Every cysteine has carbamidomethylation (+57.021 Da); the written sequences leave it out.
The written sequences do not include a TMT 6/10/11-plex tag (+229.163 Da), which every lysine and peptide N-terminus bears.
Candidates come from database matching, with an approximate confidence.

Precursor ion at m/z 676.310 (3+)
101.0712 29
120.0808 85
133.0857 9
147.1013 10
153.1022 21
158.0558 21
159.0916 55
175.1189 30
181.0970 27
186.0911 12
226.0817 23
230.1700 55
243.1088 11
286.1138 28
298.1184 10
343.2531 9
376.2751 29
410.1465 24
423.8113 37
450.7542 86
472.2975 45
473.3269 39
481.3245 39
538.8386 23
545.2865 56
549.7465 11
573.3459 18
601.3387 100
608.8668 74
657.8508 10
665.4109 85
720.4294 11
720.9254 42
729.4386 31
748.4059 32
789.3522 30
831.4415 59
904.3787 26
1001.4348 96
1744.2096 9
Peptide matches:
- IEEFT[+79.9663]PPDEDCPLR - highly likely
PTMs: phosphorylation on T5; Chemical formula: C82[13C]4H133N19[15N]O32PS; Cleavages seen: 10 of 13; Protein match: ATP-dependent DNA helicase Q5 (Recql5, Q8VID5); Protein positions: 523-536; Observed mass: 2025.908 Da
Peak assignments: 120.0808 (F immonium), 175.1189 (y1), 230.1700 (cleaved tag), 343.2531 (b1), 472.2975 (b2), 545.2865 (y4), 549.7465 (y9^2+), 573.3459 (a3), 601.3387 (b3), 748.4059 (b4), 789.3522 (y6), 831.4415 (b5-H3PO4), 904.3787 (y7), 1001.4348 (y8)

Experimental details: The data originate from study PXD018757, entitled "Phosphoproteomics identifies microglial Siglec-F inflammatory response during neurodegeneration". The sample derives from Mus musculus. Recorded for this sample: method: TMT labelled, phosphopeptide enrichment, LC-MS/MS. Protease for the digest: trypsin. Precursor fragmentation: HCD.